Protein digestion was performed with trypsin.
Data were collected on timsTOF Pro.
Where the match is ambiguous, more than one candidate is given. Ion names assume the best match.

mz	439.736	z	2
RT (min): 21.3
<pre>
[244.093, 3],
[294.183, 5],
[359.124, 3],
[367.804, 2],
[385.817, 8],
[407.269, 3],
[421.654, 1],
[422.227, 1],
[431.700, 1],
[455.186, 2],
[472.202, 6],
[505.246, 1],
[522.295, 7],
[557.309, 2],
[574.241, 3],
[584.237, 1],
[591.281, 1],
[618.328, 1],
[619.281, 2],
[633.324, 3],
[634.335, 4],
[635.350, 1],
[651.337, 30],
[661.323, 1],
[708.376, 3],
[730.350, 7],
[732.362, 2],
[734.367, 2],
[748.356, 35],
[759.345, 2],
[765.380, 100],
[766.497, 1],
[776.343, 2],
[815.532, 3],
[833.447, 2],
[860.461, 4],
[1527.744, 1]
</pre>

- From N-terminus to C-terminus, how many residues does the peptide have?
  7 amino acid residues.

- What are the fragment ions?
  y6+ (765.380), y6-NH3+ (748.356), y5+ (651.337), y4+ (522.295), b4+ (472.202), y2+ (294.183), y3+ (407.269), internal NED (359.124), internal NE (244.093), y5-H2O+ (633.324), b4-NH3+ (455.186), b6+ (732.362)

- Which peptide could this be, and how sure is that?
  LNEDLFK, secure, 99%

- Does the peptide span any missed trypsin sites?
  Count: 0.

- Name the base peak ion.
  mz=765.380; ion=y6+; description=the last 6 residues (NEDLFK), charge 1+

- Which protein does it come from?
  Luminal-binding protein (L914_04062, W2LNS6), residues 331 to 337 (not unique: other genes encoding it, 1).